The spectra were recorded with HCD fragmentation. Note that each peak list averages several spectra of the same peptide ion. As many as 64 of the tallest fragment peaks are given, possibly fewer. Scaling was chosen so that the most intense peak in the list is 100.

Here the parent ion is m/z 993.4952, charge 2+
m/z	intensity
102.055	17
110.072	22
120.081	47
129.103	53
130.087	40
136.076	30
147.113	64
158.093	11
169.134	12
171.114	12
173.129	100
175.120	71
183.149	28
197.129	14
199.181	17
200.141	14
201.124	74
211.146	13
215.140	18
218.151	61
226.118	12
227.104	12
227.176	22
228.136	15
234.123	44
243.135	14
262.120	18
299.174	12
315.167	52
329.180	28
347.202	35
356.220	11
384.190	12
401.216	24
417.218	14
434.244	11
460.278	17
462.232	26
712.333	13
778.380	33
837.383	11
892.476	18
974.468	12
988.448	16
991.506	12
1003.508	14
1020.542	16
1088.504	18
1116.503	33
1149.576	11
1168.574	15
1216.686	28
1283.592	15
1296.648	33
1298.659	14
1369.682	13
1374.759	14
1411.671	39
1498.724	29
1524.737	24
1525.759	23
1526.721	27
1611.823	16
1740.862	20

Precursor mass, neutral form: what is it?
In daltons, 1984.976, from (m/z − 1.00728) × 2.

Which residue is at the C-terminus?
The residue is lysine (K).

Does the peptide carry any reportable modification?
The answer is yes: a sodium ion in place of a proton on E13.

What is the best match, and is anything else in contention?
  SLNFLDFEQPIAELEAK with a sodium ion in place of a proton (+21.982 Da); the site is not settled	99%

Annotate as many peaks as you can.
102.055 [imm(E)]; 120.081 [imm(F)]; 129.103 [y1-H2O]; 130.087 [y1-NH3]; 147.113 [y1]; 173.129 [a2]; 183.149 [int(PI-CO)]; 200.141 [y2-H2O]; 201.124 [b2]; 211.146 [int(PI)]; 215.140 [int(LE-CO)]; 218.151 [y2]; 226.118 [int(QP)]; 228.136 [int(LN)]; 234.123 [int(NF-CO)]; 243.135 [int(LE)]; 262.120 [int(NF)]; 315.167 [b3]; 329.180 [y3-H2O]; 434.244 [a4]; 460.278 [y4]; 462.232 [b4]; 892.476 [y8]; 1003.508 [y9-NH3]; 1020.542 [y9]; 1149.576 [y10]; 1296.648 [y11]; 1411.671 [y12]; 1498.724 [a13]; 1526.721 [b13]

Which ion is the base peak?
The ion a2 accounts for m/z 173.129: the first 2 residues (SL), charge 1+, minus CO.